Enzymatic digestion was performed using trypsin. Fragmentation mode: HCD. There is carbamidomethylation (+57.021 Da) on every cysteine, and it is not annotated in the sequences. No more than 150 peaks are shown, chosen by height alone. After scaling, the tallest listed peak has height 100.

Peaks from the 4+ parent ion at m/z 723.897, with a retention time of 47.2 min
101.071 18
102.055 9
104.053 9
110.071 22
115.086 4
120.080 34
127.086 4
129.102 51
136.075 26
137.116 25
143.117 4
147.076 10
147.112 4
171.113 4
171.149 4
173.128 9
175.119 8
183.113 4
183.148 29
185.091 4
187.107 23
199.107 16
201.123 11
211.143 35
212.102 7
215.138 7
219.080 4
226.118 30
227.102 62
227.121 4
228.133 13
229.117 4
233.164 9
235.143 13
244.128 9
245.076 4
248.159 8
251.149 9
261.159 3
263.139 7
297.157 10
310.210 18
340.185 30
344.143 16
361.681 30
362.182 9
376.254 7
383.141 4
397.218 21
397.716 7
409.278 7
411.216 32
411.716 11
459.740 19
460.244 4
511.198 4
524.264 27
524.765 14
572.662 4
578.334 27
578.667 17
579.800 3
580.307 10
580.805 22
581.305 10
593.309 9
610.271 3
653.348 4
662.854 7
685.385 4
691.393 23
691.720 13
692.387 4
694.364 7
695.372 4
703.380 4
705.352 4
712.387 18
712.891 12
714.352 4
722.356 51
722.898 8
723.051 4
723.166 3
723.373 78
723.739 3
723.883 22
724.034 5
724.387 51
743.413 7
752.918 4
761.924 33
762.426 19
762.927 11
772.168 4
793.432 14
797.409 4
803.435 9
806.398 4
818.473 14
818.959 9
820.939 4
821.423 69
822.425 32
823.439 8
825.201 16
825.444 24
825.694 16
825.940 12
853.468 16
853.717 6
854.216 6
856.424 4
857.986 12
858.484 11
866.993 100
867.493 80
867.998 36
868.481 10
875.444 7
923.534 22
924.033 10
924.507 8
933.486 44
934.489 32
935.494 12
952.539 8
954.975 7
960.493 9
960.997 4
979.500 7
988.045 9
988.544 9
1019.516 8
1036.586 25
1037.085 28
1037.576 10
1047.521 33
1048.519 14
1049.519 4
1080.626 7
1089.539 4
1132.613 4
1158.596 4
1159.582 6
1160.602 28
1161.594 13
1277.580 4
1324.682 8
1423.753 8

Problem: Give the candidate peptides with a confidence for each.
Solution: GHRIEEVPELPLVVEDKVEGYKKTK (prob. 0.99)

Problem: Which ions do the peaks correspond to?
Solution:
147.112 y1+
248.159 y2+
376.254 y3+
853.468 y7+
952.539 y8+
1080.626 y9+
1324.682 y11+
662.854 y11++
1423.753 y12+
712.387 y12++
761.924 y13++
818.473 y14++
866.993 y15++
578.334 y15+++
923.534 y16++
988.045 y17++
1036.586 y18++
691.393 y18+++
593.309 b5+
297.157 b5++
361.681 b6++
821.423 b7+
411.216 b7++
459.740 b8++
1047.521 b9+
524.264 b9++
1160.602 b10+
580.805 b10++
129.102 y1-H2O+
703.380 y12-H2O++
752.918 y13-H2O++
857.986 y15-H2O++
793.432 a7+
1019.516 a9+
1132.613 a10+
183.148 internal-LP-CO
199.107 internal-PE-CO
201.123 internal-EV-CO
211.143 internal-LP
227.102 internal-PE
229.117 internal-EV
244.128 internal-DK
245.076 internal-ED
310.210 internal-PLV
340.185 internal-PEL
344.143 internal-VED
409.278 internal-PLVV
653.348 internal-PLVVED
102.055 immonium E
110.071 immonium H
136.075 immonium Y
362.182 b6++ iso1
411.716 b7++ iso1
460.244 b8++ iso1
524.765 b9++ iso1
578.667 y15+++ iso1
581.305 b10++ iso1
712.891 y12++ iso1
762.426 y13++ iso1
762.927 y13++ iso2
822.425 b7+ iso1
858.484 y15-H2O++ iso1
867.493 y15++ iso1
867.998 y15++ iso2
924.033 y16++ iso1
988.544 y17++ iso1
1037.085 y18++ iso1
1048.519 b9+ iso1
1049.519 b9+ iso2